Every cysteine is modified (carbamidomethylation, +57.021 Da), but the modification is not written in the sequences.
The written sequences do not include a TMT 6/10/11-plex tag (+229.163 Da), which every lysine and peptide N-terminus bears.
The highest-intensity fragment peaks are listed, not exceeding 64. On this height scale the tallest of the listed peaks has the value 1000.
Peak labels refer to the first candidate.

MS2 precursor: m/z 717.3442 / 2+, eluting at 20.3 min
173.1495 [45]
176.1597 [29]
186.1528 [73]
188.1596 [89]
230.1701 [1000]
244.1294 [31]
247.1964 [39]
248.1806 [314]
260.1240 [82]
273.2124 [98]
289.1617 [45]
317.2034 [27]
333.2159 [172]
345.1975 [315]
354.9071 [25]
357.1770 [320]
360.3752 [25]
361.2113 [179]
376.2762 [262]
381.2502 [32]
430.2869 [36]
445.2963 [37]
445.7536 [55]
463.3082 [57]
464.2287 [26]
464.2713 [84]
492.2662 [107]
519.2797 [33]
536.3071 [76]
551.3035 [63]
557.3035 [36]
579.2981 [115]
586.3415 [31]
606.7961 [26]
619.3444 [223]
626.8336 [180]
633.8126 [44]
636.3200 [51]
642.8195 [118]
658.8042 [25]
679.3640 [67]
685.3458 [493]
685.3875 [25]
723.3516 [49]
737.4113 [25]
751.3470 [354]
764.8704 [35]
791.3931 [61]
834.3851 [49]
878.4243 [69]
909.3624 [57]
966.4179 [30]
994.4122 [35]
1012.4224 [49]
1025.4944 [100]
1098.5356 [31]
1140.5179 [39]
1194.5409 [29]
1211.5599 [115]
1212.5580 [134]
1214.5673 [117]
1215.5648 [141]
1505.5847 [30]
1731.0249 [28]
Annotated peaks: cleaved tag at 230.1701, a1 at 317.2034, b1 at 345.1975, y1 at 376.2762, a2 at 464.2713, b2 at 492.2662, y2-NH3 at 519.2797, y2 at 536.3071, a3 at 551.3035, b3 at 579.2981, y3-CH4SO at 619.3444, b4 at 636.3200, p-CH4SO++ at 685.3458, a5 at 723.3516, b5 at 751.3470, y5-CH4SO at 791.3931, b6-CH4SO at 834.3851, y6-CH4SO at 878.4243, b7-CH4SO at 994.4122, y7-CH4SO at 1025.4944
Match: DFSGDM[Oxidation]CK
Match probability: 0.99
Modified residues: oxidation on M6; Molecular formula: C54[13C]8H98N12[15N]2O20S2; Theoretical neutral mass: 1432.6732 Da; Precursor error: +0.4 ppm; Explained intensity: 53%; Cleavages seen: 7 of 7; Protein: Nucleolar transcription factor 1 (Ubtf, P25977); Protein positions: 62-69; Species: Rattus norvegicus; Neutral mass: 1432.674 Da; Residues the ladder does not order: none

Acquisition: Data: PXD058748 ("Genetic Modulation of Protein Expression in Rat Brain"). The sample under study is from Rattus norvegicus. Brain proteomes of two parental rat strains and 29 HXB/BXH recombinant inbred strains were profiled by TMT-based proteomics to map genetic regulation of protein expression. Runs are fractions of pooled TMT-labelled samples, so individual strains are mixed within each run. Conditions of this sample: material: whole brain. Digestion enzyme: trypsin. Note that the data were acquired on Orbitrap Fusion with HCD fragmentation.